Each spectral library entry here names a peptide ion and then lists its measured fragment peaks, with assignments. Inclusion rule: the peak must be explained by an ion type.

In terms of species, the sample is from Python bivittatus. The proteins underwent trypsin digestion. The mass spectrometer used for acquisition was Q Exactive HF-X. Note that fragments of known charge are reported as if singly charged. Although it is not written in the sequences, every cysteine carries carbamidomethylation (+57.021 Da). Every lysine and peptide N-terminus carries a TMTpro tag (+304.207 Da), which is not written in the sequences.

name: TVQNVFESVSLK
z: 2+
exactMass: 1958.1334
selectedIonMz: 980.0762
m/z, Abund, annotation
305.21, 17, whole tag
406.26, 27, b1
451.32, 46, y1
505.33, 19, b2
564.40, 15, y2
633.39, 17, b3
651.44, 34, y3
733.48, 6, y4-NH3
747.43, 28, b4
750.50, 9, y4
818.51, 8, a5
837.54, 19, y5
846.50, 30, b5
966.58, 12, y6
993.57, 15, b6
1113.65, 21, y7
1122.61, 20, b7
1191.63, 8, b8-H2O
1209.64, 13, b8
1212.72, 6, y8
1290.70, 11, b9-H2O
1308.71, 9, b9
1326.76, 8, y9
1377.73, 5, b10-H2O
1395.75, 8, b10
1454.82, 6, y10
1490.82, 8, b11-H2O
1959.14, 100, prec
//
Confidence: 99%